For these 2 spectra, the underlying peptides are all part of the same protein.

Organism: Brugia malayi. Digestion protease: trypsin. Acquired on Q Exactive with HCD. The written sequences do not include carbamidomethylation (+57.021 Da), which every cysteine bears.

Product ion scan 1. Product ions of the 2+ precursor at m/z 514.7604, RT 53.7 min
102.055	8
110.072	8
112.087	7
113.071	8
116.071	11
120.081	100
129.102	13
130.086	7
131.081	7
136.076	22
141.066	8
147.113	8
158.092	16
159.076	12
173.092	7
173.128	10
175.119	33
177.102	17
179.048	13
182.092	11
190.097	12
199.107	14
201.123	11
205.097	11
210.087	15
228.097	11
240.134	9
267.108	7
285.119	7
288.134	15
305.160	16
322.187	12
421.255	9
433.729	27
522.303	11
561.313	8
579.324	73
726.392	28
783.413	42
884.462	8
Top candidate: GSTGFGTVFR (confident)
Annotated peaks:
ion	m/z
Imm-R-NH3	112.087
Imm-F	120.081
TG-CO internal	131.081
TG-H2O internal	141.066
y1-NH3	158.092
TG internal	159.076
TV-CO internal	173.128
y1	175.119
GF-CO internal	177.102
TV internal	201.123
GF internal	205.097
b3-H2O	228.097
b4-H2O	285.119
y2-NH3	305.160
y2	322.187
y3	421.255
y8-H2O++	433.729
y4	522.303
y5-H2O	561.313
y5	579.324
y6	726.392
y7	783.413
y8	884.462

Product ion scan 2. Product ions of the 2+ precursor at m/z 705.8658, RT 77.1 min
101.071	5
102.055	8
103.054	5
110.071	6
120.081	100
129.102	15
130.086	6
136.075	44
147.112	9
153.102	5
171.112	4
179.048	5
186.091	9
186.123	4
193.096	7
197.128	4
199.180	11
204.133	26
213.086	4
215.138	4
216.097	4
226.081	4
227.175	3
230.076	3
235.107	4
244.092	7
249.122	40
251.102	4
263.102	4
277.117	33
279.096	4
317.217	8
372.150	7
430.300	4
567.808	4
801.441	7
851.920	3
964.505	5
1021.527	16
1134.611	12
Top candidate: FELGYNEQLIGK (confident)
Annotated peaks:
ion	m/z
Imm-Q	101.071
Imm-E	102.055
Imm-F	120.081
y1-H2O	129.102
y1-NH3	130.086
Imm-Y	136.075
y1	147.112
LG internal	171.112
y2-H2O	186.123
LI-CO internal	199.180
y2	204.133
NE-CO internal	216.097
NE-H2O internal	226.081
LI internal	227.175
NE internal	244.092
a2	249.122
b2	277.117
y3	317.217
NEQ internal	372.150
y4	430.300
y10++	567.808
y7	801.441
y8	964.505
y9	1021.527
y10	1134.611

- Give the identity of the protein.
  BMA-DPF-4 (bma-dpf-4, A0A0K0J8Y7).

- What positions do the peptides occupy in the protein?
  GSTGFGTVFR (437-446), FELGYNEQLIGK (523-534).

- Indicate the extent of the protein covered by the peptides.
  Together they cover 22 out of 644 residues (3%).